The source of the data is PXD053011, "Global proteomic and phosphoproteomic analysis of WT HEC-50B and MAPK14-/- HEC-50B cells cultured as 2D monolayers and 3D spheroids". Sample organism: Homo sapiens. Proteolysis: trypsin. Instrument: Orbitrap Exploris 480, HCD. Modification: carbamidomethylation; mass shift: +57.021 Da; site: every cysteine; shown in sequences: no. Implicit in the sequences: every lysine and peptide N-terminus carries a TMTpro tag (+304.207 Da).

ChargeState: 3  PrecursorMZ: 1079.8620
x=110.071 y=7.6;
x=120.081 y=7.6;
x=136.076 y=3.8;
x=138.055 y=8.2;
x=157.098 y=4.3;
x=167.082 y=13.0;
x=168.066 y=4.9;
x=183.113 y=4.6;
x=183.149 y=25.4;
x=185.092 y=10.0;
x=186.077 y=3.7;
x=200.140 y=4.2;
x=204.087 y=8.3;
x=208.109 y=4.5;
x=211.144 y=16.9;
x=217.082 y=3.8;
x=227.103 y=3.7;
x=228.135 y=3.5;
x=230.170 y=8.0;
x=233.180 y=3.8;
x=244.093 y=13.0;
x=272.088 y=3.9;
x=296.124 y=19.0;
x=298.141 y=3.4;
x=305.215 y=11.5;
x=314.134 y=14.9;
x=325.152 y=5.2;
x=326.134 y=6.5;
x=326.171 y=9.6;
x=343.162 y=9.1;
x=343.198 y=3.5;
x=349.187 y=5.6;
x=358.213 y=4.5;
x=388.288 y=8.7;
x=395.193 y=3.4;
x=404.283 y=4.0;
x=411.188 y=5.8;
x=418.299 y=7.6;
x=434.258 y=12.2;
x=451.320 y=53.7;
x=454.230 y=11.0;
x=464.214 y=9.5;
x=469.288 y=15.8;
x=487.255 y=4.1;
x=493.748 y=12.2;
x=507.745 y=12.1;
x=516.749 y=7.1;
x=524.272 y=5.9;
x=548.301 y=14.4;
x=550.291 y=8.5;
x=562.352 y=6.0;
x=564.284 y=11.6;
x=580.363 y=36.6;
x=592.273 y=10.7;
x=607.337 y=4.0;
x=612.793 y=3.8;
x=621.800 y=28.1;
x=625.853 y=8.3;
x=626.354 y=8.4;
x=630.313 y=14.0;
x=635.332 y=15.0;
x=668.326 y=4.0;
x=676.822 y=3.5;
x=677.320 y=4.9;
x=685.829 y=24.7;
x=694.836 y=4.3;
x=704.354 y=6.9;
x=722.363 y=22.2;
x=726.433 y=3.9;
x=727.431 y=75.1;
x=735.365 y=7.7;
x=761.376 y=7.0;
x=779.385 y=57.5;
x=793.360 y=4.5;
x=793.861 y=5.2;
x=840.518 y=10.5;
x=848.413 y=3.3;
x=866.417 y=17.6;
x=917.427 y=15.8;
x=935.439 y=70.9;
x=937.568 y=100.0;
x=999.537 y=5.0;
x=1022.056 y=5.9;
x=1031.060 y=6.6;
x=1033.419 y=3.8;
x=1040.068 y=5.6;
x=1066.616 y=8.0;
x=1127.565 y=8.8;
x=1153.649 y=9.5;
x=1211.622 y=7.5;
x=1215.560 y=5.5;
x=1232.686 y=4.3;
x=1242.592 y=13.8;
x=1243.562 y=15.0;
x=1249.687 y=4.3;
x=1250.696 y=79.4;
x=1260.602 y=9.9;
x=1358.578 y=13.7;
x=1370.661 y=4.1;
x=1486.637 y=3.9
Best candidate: ENSSGSS[+79.9663]PLDQVDSSLPSEPIFEK
Confidence: firm, 98%
Alternatives: nothing close
Formula: C124[13C]14H220N29[15N]4O53P
Theoretical neutral mass: 3236.5623 Da
Intensity explained: 71%
Protein: E3 ubiquitin-protein ligase Praja-2 (PJA2, O43164)
Observed mass: 3236.564 Da
Residues the ladder does not order: P8-L9, V12-L16
Fragment ions:
ion	m/z
imm. F	120.081
PS-CO internal	157.098
PS-H2O internal	167.082
PL-CO internal	183.149
PS internal	185.092
QV-CO internal	200.140
PL internal	211.144
SE internal	217.082
EP internal	227.103
QV internal	228.135
DQ internal	244.093
PSE-H2O internal	296.124
intact tag	305.215
PSE internal	314.134
PLD internal	326.171
DQV internal	343.162
PIF internal	358.213
PSEP internal	411.188
b1	434.258
y1	451.320
PLDQ internal	454.230
y5++	469.288
EPIF internal	487.255
PSEPI internal	524.272
b2	548.301
y2-H2O	562.352
y2	580.363
a3	607.337
y8++	625.853
y8++ isotope	626.354
b3	635.332
PLDQVD internal	668.326
b4-H2O	704.354
b4	722.363
y3	727.431
b5-H2O	761.376
b5	779.385
y4	840.518
b6-H2O	848.413
b6	866.417
b7-H3PO4	935.439
y5	937.568
b7	1033.419
y6	1066.616
y7	1153.649
a9	1215.560
y8-H2O	1232.686
b9	1243.562
y8	1250.696
b10-H3PO4	1260.602
b10	1358.578
b11	1486.637